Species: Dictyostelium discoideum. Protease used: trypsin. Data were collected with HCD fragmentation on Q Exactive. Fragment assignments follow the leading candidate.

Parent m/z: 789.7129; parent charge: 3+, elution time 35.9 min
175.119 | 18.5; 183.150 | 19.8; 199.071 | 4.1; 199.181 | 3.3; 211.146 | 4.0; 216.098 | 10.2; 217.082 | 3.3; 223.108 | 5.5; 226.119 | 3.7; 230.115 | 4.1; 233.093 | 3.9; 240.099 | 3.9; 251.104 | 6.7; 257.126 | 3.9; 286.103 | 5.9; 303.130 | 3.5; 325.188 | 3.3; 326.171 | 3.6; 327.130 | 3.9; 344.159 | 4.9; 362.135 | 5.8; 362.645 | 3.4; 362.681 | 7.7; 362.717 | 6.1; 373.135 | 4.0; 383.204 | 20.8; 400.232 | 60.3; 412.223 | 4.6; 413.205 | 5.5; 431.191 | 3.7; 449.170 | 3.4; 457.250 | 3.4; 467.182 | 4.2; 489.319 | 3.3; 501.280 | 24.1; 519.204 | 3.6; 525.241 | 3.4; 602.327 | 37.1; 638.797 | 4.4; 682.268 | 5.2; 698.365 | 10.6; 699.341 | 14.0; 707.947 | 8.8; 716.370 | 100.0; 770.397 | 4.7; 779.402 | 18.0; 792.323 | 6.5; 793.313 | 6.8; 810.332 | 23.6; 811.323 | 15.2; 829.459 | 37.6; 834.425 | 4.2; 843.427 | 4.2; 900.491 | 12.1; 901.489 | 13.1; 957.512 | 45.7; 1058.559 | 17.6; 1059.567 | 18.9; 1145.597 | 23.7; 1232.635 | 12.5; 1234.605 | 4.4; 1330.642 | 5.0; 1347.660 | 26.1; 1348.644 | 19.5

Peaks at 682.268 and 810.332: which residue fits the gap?
gap=128.064; residue=glutamine (Q); residue mass=128.059

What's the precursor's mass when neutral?
That works out to 2366.117 Da: (m/z − 1.00728) × 3.

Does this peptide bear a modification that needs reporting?
Yes, modified as follows: deamidation on N10.

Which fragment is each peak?
716.370: y6 | 400.232: y3 | 957.512: y9 | 829.459: y7 | 602.327: y5 | 1347.660: y13 | 501.280: y4 | 1145.597: y11 | 810.332: b7 | 383.204: y3-NH3 | 183.150: internal PL-CO | 1059.567: y10 M+1 | 175.119: y1 | 779.402: y15^2+ | 1058.559: y10 | 699.341: y6-NH3 | 901.489: y8 M+1 | 1232.635: y12 | 900.491: y8 | 698.365: y6-H2O | 216.098: internal SQ | 793.313: b7-NH3 | 251.104: b2 | 792.323: b7-H2O | 362.135: b3-H2O | 413.205: internal PLN[+0.9840]S | 223.108: a2 | 682.268: b6 | 1330.642: y13-NH3 | 344.159: internal SQQ | 770.397: y15-H2O^2+ | 467.182: b4 | 843.427: y16^2+ | 834.425: y16-H2O^2+ | 230.115: internal TGA | 199.071: internal SE-H2O | 211.146: internal PL | 257.126: internal QQ | 233.093: b2-H2O | 226.119: internal QP | 431.191: internal SSQQ | 326.171: internal PLN[+0.9840] | 303.130: internal SSQ | 449.170: b4-H2O | 217.082: internal SE

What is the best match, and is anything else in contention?
YSESSQQPLN[+0.9840]SSTGAINTTPQR
Reliability: 0.99
Alternatives: none in contention

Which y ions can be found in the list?
y1, y3, y4, y5, y6, y7, y8, y9, y10, y11, y12, y13, y15 and y16.

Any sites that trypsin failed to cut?
There are none.